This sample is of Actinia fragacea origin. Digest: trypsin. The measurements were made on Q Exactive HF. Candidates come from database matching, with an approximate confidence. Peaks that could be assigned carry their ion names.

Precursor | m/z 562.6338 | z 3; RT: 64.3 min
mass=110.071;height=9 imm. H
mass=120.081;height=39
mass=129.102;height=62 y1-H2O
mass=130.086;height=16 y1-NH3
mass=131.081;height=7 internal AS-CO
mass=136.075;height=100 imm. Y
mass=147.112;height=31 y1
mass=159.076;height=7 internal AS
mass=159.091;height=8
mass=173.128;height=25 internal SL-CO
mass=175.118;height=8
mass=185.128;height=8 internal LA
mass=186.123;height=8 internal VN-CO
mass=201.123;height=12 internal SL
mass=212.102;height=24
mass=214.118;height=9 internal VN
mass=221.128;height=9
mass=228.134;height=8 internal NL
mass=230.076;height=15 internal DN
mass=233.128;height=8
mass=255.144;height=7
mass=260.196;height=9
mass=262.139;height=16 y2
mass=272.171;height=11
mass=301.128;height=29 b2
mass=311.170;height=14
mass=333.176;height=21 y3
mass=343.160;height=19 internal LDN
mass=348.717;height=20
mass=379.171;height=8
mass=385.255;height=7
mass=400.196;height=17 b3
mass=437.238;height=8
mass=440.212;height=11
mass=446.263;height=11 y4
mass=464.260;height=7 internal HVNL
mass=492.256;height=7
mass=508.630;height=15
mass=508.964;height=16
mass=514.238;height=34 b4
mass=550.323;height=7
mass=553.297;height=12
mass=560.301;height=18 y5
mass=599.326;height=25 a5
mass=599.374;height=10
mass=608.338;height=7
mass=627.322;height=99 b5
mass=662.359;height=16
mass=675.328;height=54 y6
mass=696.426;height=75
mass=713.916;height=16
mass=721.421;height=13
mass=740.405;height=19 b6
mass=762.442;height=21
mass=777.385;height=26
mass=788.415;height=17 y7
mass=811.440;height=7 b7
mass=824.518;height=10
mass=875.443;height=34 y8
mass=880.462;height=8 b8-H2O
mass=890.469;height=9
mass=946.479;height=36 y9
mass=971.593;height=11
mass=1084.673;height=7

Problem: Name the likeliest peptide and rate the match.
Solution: YHVNLLASLDNLADK, confident